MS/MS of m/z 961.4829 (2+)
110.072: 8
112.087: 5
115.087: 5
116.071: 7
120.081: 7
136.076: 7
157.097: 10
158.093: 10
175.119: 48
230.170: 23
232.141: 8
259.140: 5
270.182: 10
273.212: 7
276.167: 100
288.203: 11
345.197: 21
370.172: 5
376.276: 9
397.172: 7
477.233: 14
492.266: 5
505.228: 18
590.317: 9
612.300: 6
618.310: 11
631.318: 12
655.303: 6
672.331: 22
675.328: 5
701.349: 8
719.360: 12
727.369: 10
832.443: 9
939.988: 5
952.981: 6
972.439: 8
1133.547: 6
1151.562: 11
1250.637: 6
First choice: (tmt)-DC(cam)LTLTW(diox)VPPSDTR
Match confidence: 90%
Formula: C80[13C]4H133N20[15N]O28S
Calculated mass: 1920.9454 Da
Precursor mass error: +3.0 ppm
Share of listed intensity explained: 71%
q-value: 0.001
From protein: Myomesin-3 (Myom3, A2ABU4)
Taxon: Mus musculus
Observed mass: 1920.951 Da
Residues whose order the peaks leave open: T6-W7, P9-D12
Identified fragments:
ion	m/z
y(1)	175.119
y(2)	276.167
y(6)	672.331
b(1)	345.197
b(2)	505.228
b(3)	618.310
b(4)	719.360
b(5)	832.443
b(7)	1151.562
b(8)	1250.637
y(1)-17	158.093
y(2)-17	259.140
y(6)-17	655.303
y(8)-17	972.439
b(4)-18	701.349
b(7)-18	1133.547
a(2)	477.233
a(3)	590.317
int PPSD	397.172
imm. R-17	112.087
intact tag	230.170

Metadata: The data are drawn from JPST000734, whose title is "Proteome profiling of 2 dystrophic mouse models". The origin of the sample is Mus musculus. Sample details: strain: C57BL/6 background; material: tibialis anterior muscle; health: mixed: healthy and Duchenne muscular dystrophy models; time: 80 weeks of age; multiplexed genotypes: wild type, mdx, mdx52 (3 mice each); fraction: IEF fraction 18. The protease used was trypsin. Instrument used: Q Exactive. Fragmentation used: HCD.